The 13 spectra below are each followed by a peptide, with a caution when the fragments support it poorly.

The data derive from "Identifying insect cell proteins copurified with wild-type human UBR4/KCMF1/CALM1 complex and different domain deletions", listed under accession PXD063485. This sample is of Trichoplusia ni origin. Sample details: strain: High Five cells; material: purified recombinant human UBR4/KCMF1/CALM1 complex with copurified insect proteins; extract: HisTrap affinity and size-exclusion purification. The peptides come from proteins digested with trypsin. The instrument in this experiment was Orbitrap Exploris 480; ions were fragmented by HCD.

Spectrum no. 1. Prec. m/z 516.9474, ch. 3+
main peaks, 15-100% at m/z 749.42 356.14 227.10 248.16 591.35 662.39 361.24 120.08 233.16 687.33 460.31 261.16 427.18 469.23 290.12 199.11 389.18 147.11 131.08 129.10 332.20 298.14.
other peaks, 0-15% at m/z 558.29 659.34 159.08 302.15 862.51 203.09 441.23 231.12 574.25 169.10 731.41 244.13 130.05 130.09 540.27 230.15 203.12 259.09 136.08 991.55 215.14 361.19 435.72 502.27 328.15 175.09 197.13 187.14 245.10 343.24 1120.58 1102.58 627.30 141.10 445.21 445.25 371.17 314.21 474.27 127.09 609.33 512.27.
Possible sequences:
1. IFAPEEISAMVLTK	0.99
Ion assignments: 749.42 y(7) | 356.14 internal-PEE | 227.10 internal-PE | 248.16 y(2) | 591.35 y(5) | 662.39 y(6) | 361.24 y(3) | 120.08 immonium F | 233.16 a(2) | 687.33 b(6) | 460.31 y(4) | 261.16 b(2) | 427.18 internal-APEE | 469.23 internal-PEEI | 290.12 internal-SAM | 199.11 internal-PE-CO | 389.18 internal-SAMV | 147.11 y(1) | 131.08 internal-SA-CO | 129.10 y(1)-H2O | 332.20 b(3) | 298.14 internal-APE | 558.29 b(5) | 659.34 a(6) | 159.08 internal-SA | 302.15 internal-AMV | 862.51 y(8) | 203.09 internal-AM | 231.12 internal-MV | 169.10 internal-AP | 731.41 y(7)-H2O | 130.09 y(1)-NH3 | 230.15 y(2)-H2O | 203.12 internal-MV-CO | 259.09 internal-EE | 991.55 y(9) | 215.14 internal-LT | 175.09 internal-AM-CO | 197.13 internal-LT-H2O | 187.14 internal-LT-CO | 343.24 y(3)-H2O | 1120.58 y(10) | 1102.58 y(10)-H2O | 627.30 internal-PEEISA | 141.10 internal-AP-CO | 445.21 internal-FAPE | 445.25 internal-MVLT | 314.21 internal-VLT

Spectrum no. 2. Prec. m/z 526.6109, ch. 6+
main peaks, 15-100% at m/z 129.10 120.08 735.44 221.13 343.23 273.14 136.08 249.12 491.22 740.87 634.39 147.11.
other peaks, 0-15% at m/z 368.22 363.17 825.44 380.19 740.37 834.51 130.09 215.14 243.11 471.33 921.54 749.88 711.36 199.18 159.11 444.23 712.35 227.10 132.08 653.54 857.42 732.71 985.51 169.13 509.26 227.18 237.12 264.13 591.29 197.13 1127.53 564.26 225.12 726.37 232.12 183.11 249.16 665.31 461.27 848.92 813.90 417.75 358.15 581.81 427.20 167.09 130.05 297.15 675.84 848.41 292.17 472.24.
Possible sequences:
1. TFNQVEIKPEMIGHYLGEFSVTYKPVK	0.90
Ion assignments: 129.10 y(1)-H2O | 120.08 immonium F | 735.44 y(6) | 221.13 a(2) | 343.23 y(3) | 136.08 immonium Y | 249.12 b(2) | 491.22 b(4) | 634.39 y(5) | 147.11 y(1) | 368.22 y(6)^2 | 363.17 b(3) | 825.44 y(14)-H2O^2 | 834.51 y(7) | 130.09 y(1)-NH3 | 243.11 internal-NQ | 471.33 y(4) | 921.54 y(8) | 227.10 internal-PE | 169.13 internal-PV-CO | 197.13 internal-PV | 665.31 internal-PEMIGH | 461.27 y(8)^2 | 417.75 y(7)^2 | 292.17 internal-YK

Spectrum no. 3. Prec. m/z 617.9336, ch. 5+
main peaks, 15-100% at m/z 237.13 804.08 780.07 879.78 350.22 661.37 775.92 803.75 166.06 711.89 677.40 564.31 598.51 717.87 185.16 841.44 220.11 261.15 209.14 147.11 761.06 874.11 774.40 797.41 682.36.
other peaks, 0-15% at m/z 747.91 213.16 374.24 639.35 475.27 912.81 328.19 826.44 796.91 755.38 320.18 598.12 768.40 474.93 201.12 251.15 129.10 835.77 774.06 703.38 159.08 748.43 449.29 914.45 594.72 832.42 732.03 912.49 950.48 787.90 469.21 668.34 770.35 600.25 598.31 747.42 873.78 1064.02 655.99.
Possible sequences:
1. VHLVDLAGSERADATGATGQRLVEGAHINK	0.90
Ion assignments: 237.13 b(2) | 804.08 y(24)^3+i | 780.07 y(23)^3 | 879.78 y(26)^3 | 350.22 b(3) | 661.37 y(12)^2 | 775.92 y(15)^2 | 803.75 y(24)^3 | 711.89 y(13)^2 | 677.40 b(6) | 564.31 b(5) | 717.87 b(14)^2 | 185.16 internal-LV-CO | 841.44 y(25)^3 | 261.15 y(2) | 209.14 a(2) | 147.11 y(1) | 761.06 y(22)^3 | 797.41 b(16)^2+i | 682.36 b(13)^2 | 213.16 internal-LV | 374.24 y(3) | 639.35 y(6) | 475.27 y(13)^3+i | 912.81 y(27)^3 | 328.19 internal-LVD | 826.44 y(16)^2 | 796.91 b(16)^2 | 320.18 y(6)^2 | 598.12 y(29)^5 | 768.40 y(7) | 474.93 y(13)^3 | 251.15 internal-HL | 129.10 y(1)-H2O | 703.38 y(13)-NH3^2 | 159.08 internal-TG | 748.43 b(7) | 449.29 b(4) | 832.42 b(17)^2 | 787.90 b(16)-H2O^2 | 747.42 y(14)^2

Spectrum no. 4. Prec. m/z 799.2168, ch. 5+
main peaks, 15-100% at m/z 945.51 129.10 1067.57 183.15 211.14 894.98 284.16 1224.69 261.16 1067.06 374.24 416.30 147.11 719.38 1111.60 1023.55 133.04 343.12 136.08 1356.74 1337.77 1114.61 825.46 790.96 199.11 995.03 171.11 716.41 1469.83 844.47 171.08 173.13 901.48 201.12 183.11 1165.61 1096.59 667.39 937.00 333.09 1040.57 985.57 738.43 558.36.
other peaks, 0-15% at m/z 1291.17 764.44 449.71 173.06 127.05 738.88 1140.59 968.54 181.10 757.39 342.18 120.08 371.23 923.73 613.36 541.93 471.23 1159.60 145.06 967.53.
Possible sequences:
1. LSTPTYGDLNHLVSLTM(ox)SGVTTC(cam)LRFPGQLNADLRK	0.90
Ion assignments: 945.51 y(16)^2 | 129.10 y(1)-H2O | 1067.57 y(19)^2+i | 894.98 y(15)^2 | 284.16 b(3)-H2O | 1067.06 y(19)^2 | 416.30 y(3) | 147.11 y(1) | 1023.55 y(18)^2 | 133.04 immonium C(cam) | 136.08 immonium Y | 995.03 y(17)^2 | 716.41 y(6) | 844.47 y(14)^2 | 173.13 a(2) | 201.12 b(2) | 183.11 b(2)-H2O | 937.00 y(16)-NH3^2 | 1291.17 y(23)^2 | 764.44 y(13)^2 | 1140.59 y(20)^2 | 120.08 immonium F

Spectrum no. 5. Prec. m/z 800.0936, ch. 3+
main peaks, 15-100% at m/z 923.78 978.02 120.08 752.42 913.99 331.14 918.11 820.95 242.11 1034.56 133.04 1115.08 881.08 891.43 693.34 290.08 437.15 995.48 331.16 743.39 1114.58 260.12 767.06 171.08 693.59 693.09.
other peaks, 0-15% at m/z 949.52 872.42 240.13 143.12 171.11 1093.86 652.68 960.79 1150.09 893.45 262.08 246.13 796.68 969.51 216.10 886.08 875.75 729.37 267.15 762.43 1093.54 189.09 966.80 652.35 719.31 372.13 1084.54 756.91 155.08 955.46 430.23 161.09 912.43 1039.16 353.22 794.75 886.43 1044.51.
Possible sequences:
1. VAC(cam)IGAWHPSRVSFTVARAGQK	0.90
Ion assignments: 978.02 y(18)^2 | 120.08 immonium F | 752.42 y(14)^2 | 913.99 y(16)^2 | 331.14 b(3) | 820.95 y(15)^2 | 1034.56 y(19)^2 | 133.04 immonium C(cam) | 1115.08 y(20)^2+i | 743.39 y(20)^3 | 1114.58 y(20)^2 | 949.52 y(17)^2 | 143.12 a(2) | 171.11 b(2) | 1150.09 y(21)^2 | 969.51 y(18)-NH3^2

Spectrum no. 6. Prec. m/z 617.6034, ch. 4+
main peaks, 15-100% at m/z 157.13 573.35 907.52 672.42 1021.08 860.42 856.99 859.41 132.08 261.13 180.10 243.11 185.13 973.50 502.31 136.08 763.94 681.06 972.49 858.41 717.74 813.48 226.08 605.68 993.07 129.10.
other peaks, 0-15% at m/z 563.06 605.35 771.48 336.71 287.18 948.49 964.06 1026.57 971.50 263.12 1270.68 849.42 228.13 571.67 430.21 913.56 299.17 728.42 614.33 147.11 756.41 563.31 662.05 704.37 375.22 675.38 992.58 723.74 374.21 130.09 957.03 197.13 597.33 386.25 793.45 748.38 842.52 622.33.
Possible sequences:
1. AINQGGLTSVALRGTDAAVVAAQRK	0.90
Ion assignments: 157.13 a(2) | 573.35 y(5) | 907.52 y(18)^2 | 672.42 y(6) | 1021.08 y(21)^2 | 856.99 y(17)^2 | 243.11 internal-NQ | 185.13 b(2) | 502.31 y(4) | 763.94 y(15)^2 | 681.06 y(21)^3 | 813.48 y(16)^2 | 605.68 y(18)^3+i | 129.10 y(1)-H2O | 605.35 y(18)^3 | 771.48 y(7) | 336.71 y(6)^2 | 287.18 y(5)^2 | 964.06 y(19)^2 | 228.13 internal-IN | 571.67 y(17)^3 | 913.56 y(9) | 299.17 b(3) | 728.42 y(14)^2 | 147.11 y(1) | 662.05 y(20)^3 | 992.58 y(20)^2 | 723.74 y(22)^3 | 130.09 y(1)-NH3 | 386.25 y(7)^2 | 842.52 y(8)

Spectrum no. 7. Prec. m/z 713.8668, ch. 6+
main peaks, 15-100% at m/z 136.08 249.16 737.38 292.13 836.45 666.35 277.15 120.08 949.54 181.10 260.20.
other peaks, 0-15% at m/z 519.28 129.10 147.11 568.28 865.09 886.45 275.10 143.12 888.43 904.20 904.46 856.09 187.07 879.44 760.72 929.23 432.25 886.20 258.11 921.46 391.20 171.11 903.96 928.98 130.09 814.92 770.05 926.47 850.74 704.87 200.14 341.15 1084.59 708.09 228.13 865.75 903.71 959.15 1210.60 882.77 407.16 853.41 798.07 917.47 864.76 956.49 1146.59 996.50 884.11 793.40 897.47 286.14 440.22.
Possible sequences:
1. YIYQVADAVEYC(cam)HQHHVIHRDIKPENILVAFSGDLK	0.90
Ion assignments: 136.08 immonium Y | 249.16 a(2) | 737.38 y(7) | 292.13 internal-YQ | 836.45 y(8) | 666.35 y(6) | 277.15 b(2) | 120.08 immonium F | 949.54 y(9) | 260.20 y(2) | 519.28 y(5) | 129.10 y(1)-H2O | 147.11 y(1) | 568.28 b(4) | 143.12 internal-VA-CO | 187.07 internal-AD | 432.25 y(4) | 258.11 internal-ADA | 391.20 internal-YQV | 171.11 internal-VA | 130.09 y(1)-NH3 | 200.14 internal-QV-CO | 341.15 internal-PEN | 228.13 internal-QV | 407.16 internal-FSGD | 853.41 b(7) | 286.14 internal-VAD | 440.22 b(3)

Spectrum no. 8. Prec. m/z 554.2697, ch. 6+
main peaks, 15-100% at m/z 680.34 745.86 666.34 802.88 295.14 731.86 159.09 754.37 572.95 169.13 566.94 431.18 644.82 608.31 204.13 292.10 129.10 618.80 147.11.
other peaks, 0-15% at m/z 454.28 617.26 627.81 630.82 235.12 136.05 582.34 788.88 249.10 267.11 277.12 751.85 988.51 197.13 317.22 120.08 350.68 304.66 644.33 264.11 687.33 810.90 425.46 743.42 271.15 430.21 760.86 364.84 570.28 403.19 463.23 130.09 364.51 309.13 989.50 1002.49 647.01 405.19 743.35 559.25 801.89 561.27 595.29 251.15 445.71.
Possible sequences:
1. RNC(cam)WPYVRGVAMNPVEHPHGGGNH(ox)QHIGK	0.55
2. RNC(cam)WPYVRGVAMNPVEHPH(ox)GGGNHQHIGK	0.25
3. RNC(cam)WPYVRGVAMNPVEHP(ox)HGGGNHQHIGK	0.15
Ion assignments (first sequence): 680.34 b(11)^2 | 745.86 b(12)^2 | 802.88 b(13)^2 | 159.09 immonium W | 572.95 y(16)^3 | 169.13 internal-PV-CO | 431.18 b(3) | 644.82 b(10)^2 | 204.13 y(2) | 129.10 y(1)-H2O | 147.11 y(1) | 454.28 y(4) | 617.26 b(4) | 627.81 y(12)^2 | 235.12 internal-HP | 582.34 y(5) | 249.10 internal-EH-H2O | 267.11 internal-EH | 751.85 y(14)-H2O^2 | 197.13 internal-PV | 317.22 y(3) | 271.15 b(2) | 430.21 b(10)^3 | 760.86 y(14)^2 | 403.19 a(3) | 463.23 internal-PVEH | 130.09 y(1)-NH3 | 309.13 b(4)^2 | 595.29 b(9)^2 | 251.15 internal-HI

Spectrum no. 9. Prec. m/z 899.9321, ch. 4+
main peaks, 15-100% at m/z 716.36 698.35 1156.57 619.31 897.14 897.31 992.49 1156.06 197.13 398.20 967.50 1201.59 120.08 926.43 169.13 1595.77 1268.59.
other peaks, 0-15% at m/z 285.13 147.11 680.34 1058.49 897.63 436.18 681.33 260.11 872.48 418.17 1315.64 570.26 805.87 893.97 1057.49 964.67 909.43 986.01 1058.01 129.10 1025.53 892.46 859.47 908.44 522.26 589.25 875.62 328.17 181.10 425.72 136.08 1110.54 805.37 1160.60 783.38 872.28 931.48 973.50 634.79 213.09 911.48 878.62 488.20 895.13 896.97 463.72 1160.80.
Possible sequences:
1. QPGSTINPMMQTPVMPVTSHFNPMSGLPPPYDK	0.90
Ion assignments: 716.36 y(6) | 698.35 b(7) | 1156.57 y(21)^2+i | 619.31 y(5) | 992.49 y(18)^2 | 1156.06 y(21)^2 | 197.13 internal-PV | 1201.59 y(11) | 120.08 immonium F | 926.43 b(9) | 169.13 internal-PV-CO | 285.13 internal-HF | 147.11 y(1) | 680.34 b(7)-H2O | 681.33 b(7)-NH3 | 260.11 internal-MQ | 1315.64 y(12) | 570.26 internal-PPPYD | 1057.49 b(10) | 1058.01 y(19)^2 | 129.10 y(1)-H2O | 908.44 b(9)-H2O | 522.26 y(4) | 589.25 internal-PMMQT | 328.17 internal-PVM | 136.08 immonium Y | 973.50 y(9) | 488.20 internal-PMMQ

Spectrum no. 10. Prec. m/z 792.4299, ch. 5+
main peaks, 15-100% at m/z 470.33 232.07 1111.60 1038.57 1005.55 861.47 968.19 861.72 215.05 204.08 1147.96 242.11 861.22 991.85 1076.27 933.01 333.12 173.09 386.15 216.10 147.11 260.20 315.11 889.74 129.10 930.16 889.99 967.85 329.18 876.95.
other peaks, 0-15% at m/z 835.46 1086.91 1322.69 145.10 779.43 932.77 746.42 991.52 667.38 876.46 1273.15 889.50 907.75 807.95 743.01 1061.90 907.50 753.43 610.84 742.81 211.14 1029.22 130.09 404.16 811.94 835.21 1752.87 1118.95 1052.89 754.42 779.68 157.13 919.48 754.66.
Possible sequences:
1. AC(cam)TALSQLVLIHSRADPLFLEMHNSARLVEDPLIK	0.99
Ion assignments: 470.33 y(4) | 232.07 b(2) | 1111.60 y(19)^2 | 1038.57 y(27)^3 | 1005.55 y(26)^3 | 968.19 y(25)^3+i | 204.08 a(2) | 1147.96 y(30)^3 | 1076.27 y(28)^3 | 333.12 b(3) | 173.09 internal-TA | 386.15 b(4)-H2O | 216.10 internal-SQ | 147.11 y(1) | 260.20 y(2) | 315.11 b(3)-H2O | 129.10 y(1)-H2O | 930.16 y(24)^3 | 967.85 y(25)^3 | 329.18 internal-LSQ | 145.10 internal-TA-CO | 746.42 y(13)^2 | 876.46 y(15)^2 | 211.14 internal-PL | 130.09 y(1)-NH3 | 404.16 b(4) | 811.94 y(14)^2 | 1118.95 y(29)^3

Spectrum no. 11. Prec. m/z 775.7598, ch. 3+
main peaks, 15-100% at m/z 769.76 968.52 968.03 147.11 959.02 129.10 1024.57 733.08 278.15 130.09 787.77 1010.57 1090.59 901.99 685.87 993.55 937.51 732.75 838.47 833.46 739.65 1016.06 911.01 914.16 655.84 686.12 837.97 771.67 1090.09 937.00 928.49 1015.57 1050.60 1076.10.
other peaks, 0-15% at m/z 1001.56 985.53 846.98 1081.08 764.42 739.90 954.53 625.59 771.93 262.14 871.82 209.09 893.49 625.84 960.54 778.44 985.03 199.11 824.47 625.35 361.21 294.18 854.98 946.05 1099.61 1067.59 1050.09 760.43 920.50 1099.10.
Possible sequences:
1. EPIIASTNRGRDLIGVQNLMK	0.90
Ion assignments: 769.76 parent-H2O^3 | 968.52 b(18)^2+i | 968.03 b(18)^2 | 147.11 y(1) | 959.02 b(18)-H2O^2 | 129.10 y(1)-H2O | 1024.57 b(19)^2 | 733.08 y(20)^3+i | 278.15 y(2) | 130.09 y(1)-NH3 | 1090.59 b(20)^2+i | 901.99 b(17)-H2O^2 | 993.55 y(18)^2 | 937.51 y(17)^2+i | 732.75 y(20)^3 | 838.47 b(16)-NH3^2 | 1016.06 b(19)-NH3^2 | 911.01 b(17)^2 | 655.84 b(12)^2 | 837.97 b(16)-H2O^2 | 1090.09 b(20)^2 | 937.00 y(17)^2 | 928.49 y(17)-NH3^2 | 1015.57 b(19)-H2O^2 | 1050.60 y(19)^2+i | 985.53 y(18)-NH3^2+i | 846.98 b(16)^2 | 1081.08 b(20)-H2O^2 | 209.09 b(2)-H2O | 985.03 y(18)-NH3^2 | 199.11 a(2) | 1050.09 y(19)^2

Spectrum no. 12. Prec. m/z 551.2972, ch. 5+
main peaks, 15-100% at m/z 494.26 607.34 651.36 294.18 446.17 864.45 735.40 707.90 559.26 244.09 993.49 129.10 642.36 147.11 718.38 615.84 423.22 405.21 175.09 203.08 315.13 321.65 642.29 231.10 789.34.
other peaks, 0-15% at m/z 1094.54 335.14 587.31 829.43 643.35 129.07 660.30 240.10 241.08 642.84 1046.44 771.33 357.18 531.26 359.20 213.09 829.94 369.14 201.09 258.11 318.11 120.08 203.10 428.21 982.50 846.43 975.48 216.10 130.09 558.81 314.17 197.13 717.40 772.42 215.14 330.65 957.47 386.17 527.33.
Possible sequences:
1. KVWLDPNEINEIANTNSRQNIRK	0.90
Ion assignments: 651.36 y(11)^2 | 707.90 y(12)^2 | 129.10 y(1)-H2O | 642.36 b(5) | 147.11 y(1) | 615.84 y(10)^2 | 642.84 y(11)-NH3^2 | 982.50 b(8) | 130.09 y(1)-NH3 | 558.81 y(9)^2 | 772.42 y(13)^2 | 527.33 b(4)

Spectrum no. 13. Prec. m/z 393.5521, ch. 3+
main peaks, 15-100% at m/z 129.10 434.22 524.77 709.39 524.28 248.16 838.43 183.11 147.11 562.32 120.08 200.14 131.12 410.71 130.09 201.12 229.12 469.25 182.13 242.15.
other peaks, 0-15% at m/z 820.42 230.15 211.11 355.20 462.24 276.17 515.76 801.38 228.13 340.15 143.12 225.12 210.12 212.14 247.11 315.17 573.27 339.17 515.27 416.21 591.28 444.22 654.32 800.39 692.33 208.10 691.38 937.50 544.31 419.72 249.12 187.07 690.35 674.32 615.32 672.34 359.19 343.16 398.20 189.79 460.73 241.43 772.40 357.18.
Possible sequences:
1. IQVEFKGETK	0.99
Ion assignments: 129.10 y(1)-H2O | 434.22 y(4) | 524.77 y(9)-NH3^2 | 709.39 y(6) | 524.28 y(9)-H2O^2 | 248.16 y(2) | 838.43 y(7) | 147.11 y(1) | 562.32 y(5) | 120.08 immonium F | 200.14 internal-QV-CO | 410.71 y(7)-H2O^2 | 130.09 y(1)-NH3 | 201.12 internal-VE-CO | 229.12 internal-VE | 469.25 y(8)^2 | 242.15 b(2) | 820.42 y(7)-H2O | 230.15 y(2)-H2O | 211.11 internal-VE-H2O | 355.20 y(6)^2 | 462.24 internal-EFKG | 276.17 internal-FK | 228.13 internal-QV | 225.12 b(2)-NH3 | 315.17 internal-KGE | 339.17 internal-QVE-H2O | 416.21 y(4)-H2O | 691.38 y(6)-H2O | 937.50 y(8) | 544.31 y(5)-H2O | 419.72 y(7)^2 | 187.07 internal-GE | 359.19 y(3)-H2O | 357.18 internal-QVE